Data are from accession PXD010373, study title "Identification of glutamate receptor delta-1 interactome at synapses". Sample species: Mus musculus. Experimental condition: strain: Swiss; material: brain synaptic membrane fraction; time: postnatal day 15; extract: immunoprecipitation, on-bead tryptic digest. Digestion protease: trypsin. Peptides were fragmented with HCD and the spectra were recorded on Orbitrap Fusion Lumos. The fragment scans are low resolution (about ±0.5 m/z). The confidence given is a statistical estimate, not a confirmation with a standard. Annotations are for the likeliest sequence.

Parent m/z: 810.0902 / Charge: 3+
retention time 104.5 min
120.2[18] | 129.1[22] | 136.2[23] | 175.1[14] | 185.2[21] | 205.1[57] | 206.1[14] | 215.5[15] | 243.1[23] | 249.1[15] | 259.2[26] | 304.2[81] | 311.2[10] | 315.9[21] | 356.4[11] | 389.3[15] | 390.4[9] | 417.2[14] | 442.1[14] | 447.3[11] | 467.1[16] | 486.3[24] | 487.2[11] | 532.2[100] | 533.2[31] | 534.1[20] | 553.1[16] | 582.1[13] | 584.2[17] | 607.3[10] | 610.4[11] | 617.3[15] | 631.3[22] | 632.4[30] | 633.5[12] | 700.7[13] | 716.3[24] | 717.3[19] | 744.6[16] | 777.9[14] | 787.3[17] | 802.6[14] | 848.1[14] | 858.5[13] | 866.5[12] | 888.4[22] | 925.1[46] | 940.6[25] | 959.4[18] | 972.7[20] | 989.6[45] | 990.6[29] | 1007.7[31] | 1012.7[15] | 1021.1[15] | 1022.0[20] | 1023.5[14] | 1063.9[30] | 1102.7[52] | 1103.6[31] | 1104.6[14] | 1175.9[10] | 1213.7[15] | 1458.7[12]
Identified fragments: 486.3 = y4, 617.3 = y5 +M, 787.3 = y7 +AV, 888.4 = y8 +T, 989.6 = y9 +T, 1102.7 = y10 +I, 925.1 = y16(2+), 205.1 = b2 +FG, 304.2 = b3 +V, 417.2 = b4 +I, 858.5 = b7 +YYD, 1213.7 = b10 +INQ, 607.3 = b10(2+), 129.1 = y1-18, 848.1 = b15-18(2+), 389.3 = a4, 136.2 = Y immonium, 990.6 = y9 iso1, 1103.6 = y10 iso1
First choice: FGVIYYDINQIITTAVMTHTK (99%)
Modified residues: none | Chemical formula: C112H174N26O32S | Error: -0.8 ppm | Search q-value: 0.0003 | Neutral mass: 2427.249 Da | Residues the ladder does not order: F1-G2, Y6-D7, I8-Q10, A15-V16, T18-K21